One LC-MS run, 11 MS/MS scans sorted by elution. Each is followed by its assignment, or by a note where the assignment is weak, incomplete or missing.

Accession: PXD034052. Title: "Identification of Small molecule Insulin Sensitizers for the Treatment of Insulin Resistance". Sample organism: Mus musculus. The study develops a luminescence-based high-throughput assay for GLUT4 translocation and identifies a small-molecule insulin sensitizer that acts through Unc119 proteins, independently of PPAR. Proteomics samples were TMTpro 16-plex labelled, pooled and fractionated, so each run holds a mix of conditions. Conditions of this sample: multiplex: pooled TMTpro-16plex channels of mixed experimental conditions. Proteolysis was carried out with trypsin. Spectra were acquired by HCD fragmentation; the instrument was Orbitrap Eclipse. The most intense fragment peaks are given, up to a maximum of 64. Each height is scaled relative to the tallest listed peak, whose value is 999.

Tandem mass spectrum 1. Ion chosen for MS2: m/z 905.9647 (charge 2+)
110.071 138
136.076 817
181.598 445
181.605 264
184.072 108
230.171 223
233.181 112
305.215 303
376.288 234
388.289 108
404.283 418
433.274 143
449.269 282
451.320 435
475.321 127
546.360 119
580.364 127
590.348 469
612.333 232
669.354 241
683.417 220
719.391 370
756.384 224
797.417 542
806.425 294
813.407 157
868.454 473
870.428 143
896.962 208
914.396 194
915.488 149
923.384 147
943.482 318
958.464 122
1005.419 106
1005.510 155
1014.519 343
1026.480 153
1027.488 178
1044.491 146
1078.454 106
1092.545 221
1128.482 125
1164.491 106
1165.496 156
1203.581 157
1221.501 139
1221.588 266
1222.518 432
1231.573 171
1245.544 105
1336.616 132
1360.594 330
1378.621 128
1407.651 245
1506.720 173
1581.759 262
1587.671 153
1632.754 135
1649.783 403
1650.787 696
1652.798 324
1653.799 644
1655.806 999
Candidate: (tmtpro)-VADESHAGC(cam)EK(tmtpro)
How sure: 0.99
Other contenders: none
Modified residues: a TMTpro tag on the N-terminus, carbamidomethylation on C9 and a TMTpro tag on K11
Molecular formula: C63[13C]14H125N17[15N]4O26S
Cleavage: one end was not made by the enzyme
Order not fixed by the main ion series: G8-C9
Marked peaks: 110.071 [immonium H] | 305.215 [tag ion] | 376.288 [a1] | 404.283 [b1] | 451.320 [y1] | 475.321 [b2] | 580.364 [y2] | 590.348 [b3] | 719.391 [b4] | 797.417 [y4] | 806.425 [b5] | 868.454 [y5] | 896.962 [parent-H2O(2+)] | 915.488 [a6] | 943.482 [b6] | 1005.510 [y6] | 1014.519 [b7] | 1092.545 [y7] | 1203.581 [y8-H2O] | 1221.588 [y8] | 1231.573 [b9] | 1336.616 [y9] | 1407.651 [y10]

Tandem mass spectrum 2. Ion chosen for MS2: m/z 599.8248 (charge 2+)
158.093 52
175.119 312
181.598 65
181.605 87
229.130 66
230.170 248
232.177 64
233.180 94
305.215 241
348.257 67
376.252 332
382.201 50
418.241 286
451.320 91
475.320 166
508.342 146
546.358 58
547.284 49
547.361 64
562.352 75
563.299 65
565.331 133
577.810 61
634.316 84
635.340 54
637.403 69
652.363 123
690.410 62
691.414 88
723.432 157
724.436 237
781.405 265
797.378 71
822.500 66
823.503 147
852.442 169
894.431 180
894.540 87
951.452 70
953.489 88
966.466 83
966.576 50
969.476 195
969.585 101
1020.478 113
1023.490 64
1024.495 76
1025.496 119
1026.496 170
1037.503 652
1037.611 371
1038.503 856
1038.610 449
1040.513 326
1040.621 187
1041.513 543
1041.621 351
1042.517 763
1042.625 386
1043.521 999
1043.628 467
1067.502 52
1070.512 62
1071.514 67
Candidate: (tmtpro)-PYSEATAR
How sure: 0.90
Other contenders: none
Modified residues: a TMTpro tag on the N-terminus
Molecular formula: C46[13C]7H84N12[15N]2O17
Order not fixed by the main ion series: none
Marked peaks: 158.093 [y1-NH3] | 175.119 [y1] | 229.130 [y2-NH3] | 305.215 [tag ion] | 418.241 [y4] | 547.284 [y5] | 565.331 [b2] | 634.316 [y6] | 652.363 [b3] | 781.405 [b4] | 797.378 [y7] | 852.442 [b5] | 953.489 [b6]

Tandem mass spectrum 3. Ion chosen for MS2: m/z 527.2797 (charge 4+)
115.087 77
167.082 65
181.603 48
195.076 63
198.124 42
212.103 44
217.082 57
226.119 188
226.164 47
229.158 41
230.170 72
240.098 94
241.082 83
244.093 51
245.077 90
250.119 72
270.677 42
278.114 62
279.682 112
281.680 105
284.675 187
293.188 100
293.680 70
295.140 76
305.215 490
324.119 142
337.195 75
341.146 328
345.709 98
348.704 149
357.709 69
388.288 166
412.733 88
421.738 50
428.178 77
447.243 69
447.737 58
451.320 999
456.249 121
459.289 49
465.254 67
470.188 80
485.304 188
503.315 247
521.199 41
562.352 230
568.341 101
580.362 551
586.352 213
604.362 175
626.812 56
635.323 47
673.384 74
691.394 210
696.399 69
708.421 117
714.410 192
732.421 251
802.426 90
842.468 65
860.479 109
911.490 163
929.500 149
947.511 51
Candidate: no confident match

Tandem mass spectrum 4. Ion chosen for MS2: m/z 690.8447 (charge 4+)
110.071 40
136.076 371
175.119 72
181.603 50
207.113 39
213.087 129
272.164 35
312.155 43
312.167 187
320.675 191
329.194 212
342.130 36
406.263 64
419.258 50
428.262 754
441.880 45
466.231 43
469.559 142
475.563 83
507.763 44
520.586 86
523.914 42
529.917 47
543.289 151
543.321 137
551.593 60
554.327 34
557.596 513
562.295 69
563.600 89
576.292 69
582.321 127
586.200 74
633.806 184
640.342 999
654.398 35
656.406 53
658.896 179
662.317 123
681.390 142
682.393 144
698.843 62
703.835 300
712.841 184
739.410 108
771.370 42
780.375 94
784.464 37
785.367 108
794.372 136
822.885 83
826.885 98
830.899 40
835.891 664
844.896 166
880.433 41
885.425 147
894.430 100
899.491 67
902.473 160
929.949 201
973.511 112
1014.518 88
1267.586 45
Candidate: (tmtpro)-THIQDN(deam)HDGTYTVAYVPDVPGR
How sure: 0.99
Other contenders: none
Modified residues: a TMTpro tag on the N-terminus and deamidation on N6
Molecular formula: C115[13C]7H183N31[15N]2O40
Order not fixed by the main ion series: P20-G21
Marked peaks: 110.071 [immonium H] | 136.076 [immonium Y] | 175.119 [y1] | 213.087 [int. PD] | 272.164 [b2(2+)] | 312.155 [int. VPD] | 312.167 [y3-NH3] | 320.675 [y6(2+)] | 329.194 [y3] | 406.263 [b1] | 428.262 [y4] | 441.880 [b9(3+)] | 466.231 [int. PDVPG] | 475.563 [b10(3+)] | 507.763 [b6(2+)] | 529.917 [b11(3+)] | 543.289 [y5] | 543.321 [b2] | 563.600 [b12(3+)] | 576.292 [b7(2+)] | 633.806 [b8(2+)] | 640.342 [y6] | 656.406 [b3] | 662.317 [b9(2+)] | 703.835 [b10-H2O(2+)] | 712.841 [b10(2+)] | 739.410 [y7] | 784.464 [b4] | 785.367 [b11-H2O(2+)] | 794.372 [b11(2+)] | 835.891 [b12-H2O(2+)] | 844.896 [b12(2+)] | 885.425 [b13-H2O(2+)] | 894.430 [b13(2+)] | 899.491 [b5] | 902.473 [y8] | 929.949 [b14(2+)] | 973.511 [y9] | 1014.518 [b6]

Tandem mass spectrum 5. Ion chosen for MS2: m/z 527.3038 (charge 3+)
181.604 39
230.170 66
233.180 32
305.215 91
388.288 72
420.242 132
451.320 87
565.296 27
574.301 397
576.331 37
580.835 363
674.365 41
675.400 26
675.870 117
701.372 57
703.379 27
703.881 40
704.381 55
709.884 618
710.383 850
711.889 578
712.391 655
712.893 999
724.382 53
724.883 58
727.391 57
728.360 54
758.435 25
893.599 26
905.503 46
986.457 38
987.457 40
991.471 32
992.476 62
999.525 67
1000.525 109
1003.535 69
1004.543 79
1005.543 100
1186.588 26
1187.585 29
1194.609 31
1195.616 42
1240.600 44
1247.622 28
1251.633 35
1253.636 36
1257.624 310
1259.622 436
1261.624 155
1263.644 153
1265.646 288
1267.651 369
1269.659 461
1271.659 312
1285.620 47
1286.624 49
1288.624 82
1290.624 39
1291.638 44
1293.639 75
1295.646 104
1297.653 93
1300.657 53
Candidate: no reliable match

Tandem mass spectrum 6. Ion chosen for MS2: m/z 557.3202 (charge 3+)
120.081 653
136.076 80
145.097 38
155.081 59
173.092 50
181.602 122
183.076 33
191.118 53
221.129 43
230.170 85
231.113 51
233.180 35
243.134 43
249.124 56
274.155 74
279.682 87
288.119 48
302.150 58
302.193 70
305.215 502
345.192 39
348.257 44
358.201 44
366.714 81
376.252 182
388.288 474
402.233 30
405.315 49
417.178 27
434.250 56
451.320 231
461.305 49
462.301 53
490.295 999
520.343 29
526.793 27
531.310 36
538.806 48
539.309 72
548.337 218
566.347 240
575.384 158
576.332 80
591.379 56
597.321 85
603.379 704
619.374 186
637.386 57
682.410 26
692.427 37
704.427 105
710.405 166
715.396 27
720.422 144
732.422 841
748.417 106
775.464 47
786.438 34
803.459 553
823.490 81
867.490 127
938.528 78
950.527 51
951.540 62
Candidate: no peptide assigned

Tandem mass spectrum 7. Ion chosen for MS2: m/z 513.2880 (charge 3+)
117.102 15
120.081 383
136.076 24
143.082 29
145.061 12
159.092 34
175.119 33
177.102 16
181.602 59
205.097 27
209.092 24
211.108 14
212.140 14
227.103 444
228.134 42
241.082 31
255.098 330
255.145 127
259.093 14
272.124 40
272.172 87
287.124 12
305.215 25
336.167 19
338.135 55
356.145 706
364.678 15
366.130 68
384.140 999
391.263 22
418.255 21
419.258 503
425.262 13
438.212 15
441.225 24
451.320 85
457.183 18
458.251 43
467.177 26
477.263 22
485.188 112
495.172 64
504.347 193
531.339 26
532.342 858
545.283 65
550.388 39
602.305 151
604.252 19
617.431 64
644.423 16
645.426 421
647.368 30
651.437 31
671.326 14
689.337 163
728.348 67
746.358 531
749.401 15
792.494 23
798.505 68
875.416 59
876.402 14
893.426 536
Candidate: (tmtpro)-NLLFGSGSWPR
How sure: 0.99
Other contenders: none
Modified residues: a TMTpro tag on the N-terminus
Molecular formula: C65[13C]7H109N17[15N]2O18
Order not fixed by the main ion series: none
Marked peaks: 120.081 [immonium F] | 145.061 [int. GS] | 159.092 [immonium W] | 175.119 [y1] | 177.102 [int. FG-CO] | 205.097 [int. FG] | 255.145 [y2-NH3] | 272.172 [y2] | 305.215 [tag ion] | 336.167 [y6-H2O(2+)] | 364.678 [y7-H2O(2+)] | 391.263 [a1] | 419.258 [b1] | 438.212 [y8-H2O(2+)] | 441.225 [y3-NH3] | 458.251 [y3] | 504.347 [a2] | 532.342 [b2] | 545.283 [y4] | 602.305 [y5] | 617.431 [a3] | 645.426 [b3] | 671.326 [y6-H2O] | 689.337 [y6] | 728.348 [y7-H2O] | 746.358 [y7] | 792.494 [b4] | 875.416 [y8-H2O] | 876.402 [y8-NH3] | 893.426 [y8]

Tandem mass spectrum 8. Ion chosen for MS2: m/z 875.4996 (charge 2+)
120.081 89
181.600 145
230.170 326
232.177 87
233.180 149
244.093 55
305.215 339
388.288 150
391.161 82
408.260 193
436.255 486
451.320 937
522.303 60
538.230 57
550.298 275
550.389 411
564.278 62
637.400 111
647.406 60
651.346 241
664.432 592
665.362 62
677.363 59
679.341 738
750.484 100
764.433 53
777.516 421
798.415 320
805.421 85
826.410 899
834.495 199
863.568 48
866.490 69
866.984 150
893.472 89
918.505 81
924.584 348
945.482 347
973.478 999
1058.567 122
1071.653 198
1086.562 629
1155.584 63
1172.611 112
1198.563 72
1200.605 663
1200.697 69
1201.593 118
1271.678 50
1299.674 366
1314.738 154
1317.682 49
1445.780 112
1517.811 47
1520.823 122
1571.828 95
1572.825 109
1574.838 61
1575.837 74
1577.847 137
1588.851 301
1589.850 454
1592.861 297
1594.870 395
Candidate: (tmtpro)-MNEFFLNVK(tmtpro)
How sure: 0.99
Other contenders: none
Modified residues: a TMTpro tag on the N-terminus and a TMTpro tag on K9
Molecular formula: C69[13C]14H130N14[15N]4O20S
Cleavage: one end was not made by the enzyme
Order not fixed by the main ion series: none
Marked peaks: 120.081 [immonium F] | 244.093 [int. NE] | 305.215 [tag ion] | 391.161 [int. NEF] | 408.260 [a1] | 436.255 [b1] | 451.320 [y1] | 522.303 [a2] | 538.230 [int. NEFF] | 550.298 [b2] | 550.389 [y2] | 647.406 [y3-NH3] | 651.346 [a3] | 664.432 [y3] | 679.341 [b3] | 777.516 [y4] | 798.415 [a4] | 826.410 [b4] | 866.490 [parent-H2O(2+)] | 866.984 [parent-NH3(2+)] | 924.584 [y5] | 945.482 [a5] | 973.478 [b5] | 1058.567 [a6] | 1071.653 [y6] | 1086.562 [b6] | 1172.611 [a7] | 1200.605 [b7] | 1200.697 [y7] | 1271.678 [a8] | 1299.674 [b8] | 1314.738 [y8]

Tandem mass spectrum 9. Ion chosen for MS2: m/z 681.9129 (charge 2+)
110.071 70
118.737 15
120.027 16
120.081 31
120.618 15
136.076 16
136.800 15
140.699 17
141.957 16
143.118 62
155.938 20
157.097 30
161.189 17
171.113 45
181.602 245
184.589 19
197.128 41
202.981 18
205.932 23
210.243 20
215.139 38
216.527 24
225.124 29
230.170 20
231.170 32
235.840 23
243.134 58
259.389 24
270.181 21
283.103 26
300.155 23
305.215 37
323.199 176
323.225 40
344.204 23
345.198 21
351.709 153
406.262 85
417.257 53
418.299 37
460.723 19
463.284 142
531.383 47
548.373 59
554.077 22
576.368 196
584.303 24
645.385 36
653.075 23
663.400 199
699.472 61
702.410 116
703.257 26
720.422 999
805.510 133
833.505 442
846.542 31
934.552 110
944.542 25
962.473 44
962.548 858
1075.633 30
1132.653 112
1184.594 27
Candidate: (tmtpro)-TGLSGLEIGVL
How sure: 0.99
Other contenders: none
Modified residues: a TMTpro tag on the N-terminus
Molecular formula: C55[13C]7H108N12[15N]2O19
Cleavage: one end was not made by the enzyme
Order not fixed by the main ion series: V10-L11
Marked peaks: 143.118 [int. GL-CO] | 157.097 [int. GV] | 171.113 [int. GL] | 215.139 [int. LE-CO] | 225.124 [int. LE-H2O] | 231.170 [y2] | 243.134 [int. LE] | 270.181 [y3-H2O] | 300.155 [int. GLE] | 305.215 [tag ion] | 406.262 [b1] | 463.284 [b2] | 548.373 [a3] | 576.368 [b3] | 645.385 [b4-H2O] | 663.400 [b4] | 702.410 [b5-H2O] | 720.422 [b5] | 805.510 [a6] | 833.505 [b6] | 934.552 [a7] | 944.542 [b7-H2O] | 962.548 [b7] | 1075.633 [b8] | 1132.653 [b9]

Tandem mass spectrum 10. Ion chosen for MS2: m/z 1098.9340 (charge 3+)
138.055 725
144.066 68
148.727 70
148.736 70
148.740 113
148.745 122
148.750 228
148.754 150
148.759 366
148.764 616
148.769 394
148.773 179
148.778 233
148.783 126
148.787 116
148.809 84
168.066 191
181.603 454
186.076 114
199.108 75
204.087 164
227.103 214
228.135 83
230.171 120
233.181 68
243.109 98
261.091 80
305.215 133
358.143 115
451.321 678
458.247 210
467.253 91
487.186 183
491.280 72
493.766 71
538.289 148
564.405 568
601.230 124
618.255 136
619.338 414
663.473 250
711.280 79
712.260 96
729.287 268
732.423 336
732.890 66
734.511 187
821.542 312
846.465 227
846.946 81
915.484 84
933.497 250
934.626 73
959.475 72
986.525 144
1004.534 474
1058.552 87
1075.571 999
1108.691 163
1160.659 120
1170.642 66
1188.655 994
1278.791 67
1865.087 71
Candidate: (tmtpro)-GEQINSAALPEMEN(deam)QVAVSSLSAVIK(tmtpro)
How sure: 0.60
Other contenders: (tmtpro)-GEQINSAALPEMENQ(deam)VAVSSLSAVIK(tmtpro) 0.15; (tmtpro)-GEQINSAALPEMENQVAVSSLSAVIK(tmtpro) at M+1 0.10
Deamidation and a 13C precursor both add about 1 Da.
Marked peaks under the best match: 199.108 [int. PE-CO] | 227.103 [int. PE] | 228.135 [int. IN] | 261.091 [int. EM] | 305.215 [tag ion] | 358.143 [int. PEM] | 451.321 [y1] | 487.186 [int. PEME] | 491.280 [b2] | 564.405 [y2] | 619.338 [b3] | 663.473 [y3] | 732.423 [b4] | 734.511 [y4] | 821.542 [y5] | 846.465 [b5] | 915.484 [b6-H2O] | 933.497 [b6] | 934.626 [y6] | 986.525 [b7-H2O] | 1004.534 [b7] | 1058.552 [b8-NH3] | 1075.571 [b8] | 1108.691 [y8] | 1160.659 [a9] | 1170.642 [b9-H2O] | 1188.655 [b9] | 1278.791 [y10]

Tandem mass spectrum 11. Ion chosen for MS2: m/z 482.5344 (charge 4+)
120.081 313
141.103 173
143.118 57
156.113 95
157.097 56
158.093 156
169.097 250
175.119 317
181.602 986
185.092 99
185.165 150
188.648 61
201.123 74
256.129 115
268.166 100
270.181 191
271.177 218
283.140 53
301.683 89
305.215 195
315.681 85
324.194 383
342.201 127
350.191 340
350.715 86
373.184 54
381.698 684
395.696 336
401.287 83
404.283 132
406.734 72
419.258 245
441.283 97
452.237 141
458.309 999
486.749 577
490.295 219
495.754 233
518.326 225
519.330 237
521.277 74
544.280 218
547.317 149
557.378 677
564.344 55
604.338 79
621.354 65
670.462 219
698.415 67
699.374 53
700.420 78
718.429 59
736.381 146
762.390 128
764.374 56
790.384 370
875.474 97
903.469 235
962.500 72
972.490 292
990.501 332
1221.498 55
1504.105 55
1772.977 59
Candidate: (tmtpro)-NAGT(-h2o)C(cam)LSPAVIVGLLR
How sure: 0.90
Other contenders: none
Modified residues: a TMTpro tag on the N-terminus, dehydration on T4 and carbamidomethylation on C5
Molecular formula: C79[13C]7H148N22[15N]2O23S
Order not fixed by the main ion series: T4-C5, P8-V10
Marked peaks: 158.093 [y1-NH3] | 175.119 [y1] | 256.129 [int. SPA] | 268.166 [int. PAV] | 270.181 [int. IVG] | 271.177 [y2-NH3] | 305.215 [tag ion] | 401.287 [y3] | 419.258 [b1] | 441.283 [y4-NH3] | 458.309 [y4] | 490.295 [b2] | 547.317 [b3] | 557.378 [y5] | 670.462 [y6] | 762.390 [a5] | 790.384 [b5] | 875.474 [a6] | 903.469 [b6] | 962.500 [a7] | 972.490 [b7-H2O] | 990.501 [b7]